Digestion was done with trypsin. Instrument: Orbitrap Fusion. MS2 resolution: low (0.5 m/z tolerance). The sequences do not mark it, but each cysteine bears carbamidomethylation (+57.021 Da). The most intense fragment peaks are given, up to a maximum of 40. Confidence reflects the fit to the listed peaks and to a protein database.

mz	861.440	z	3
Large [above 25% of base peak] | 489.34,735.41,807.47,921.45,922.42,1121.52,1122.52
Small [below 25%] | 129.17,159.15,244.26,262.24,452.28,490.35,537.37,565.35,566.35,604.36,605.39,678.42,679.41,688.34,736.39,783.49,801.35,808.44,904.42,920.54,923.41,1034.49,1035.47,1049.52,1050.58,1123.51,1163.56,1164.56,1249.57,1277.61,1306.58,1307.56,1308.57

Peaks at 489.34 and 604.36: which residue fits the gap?
The difference is 115.02, which corresponds to aspartate (D), residue mass 115.03.

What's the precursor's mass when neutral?
2581.298 Da; that is (m/z − 1.00728) times 3.

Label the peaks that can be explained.
y2+ (262.24); y4+ (489.34); y5+ (604.36); y6+ (735.41); y7+ (921.45); y8+ (1034.49); y9+ (1121.52); y10+ (1249.57); y11+ (1306.58); b4+ (452.28); b5+ (565.35); b6+ (678.42); b7+ (807.47); b8+ (920.54); b9+ (1049.52); b10+ (1163.56); y2-H2O+ (244.26); y7-NH3+ (904.42); a5+ (537.37); immonium W (159.15); y4+ M+1 (490.35); b5+ M+1 (566.35); y5+ M+1 (605.39); b6+ M+1 (679.41); y6+ M+1 (736.39); b7+ M+1 (808.44); y7+ M+1 (922.42); y8+ M+1 (1035.47); y9+ M+1 (1122.52); b10+ M+1 (1164.56)

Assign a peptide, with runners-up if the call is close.
VTNHLLEIENLGQSIWMDNLSR 99%

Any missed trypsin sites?
No site was missed.

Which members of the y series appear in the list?
y2, y4, y5, y6, y7, y8, y9, y10 and y11.

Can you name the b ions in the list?
b4, b5, b6, b7, b8, b9 and b10.

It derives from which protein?
Transaldolase (tal, Q118F4), residues 2 to 23.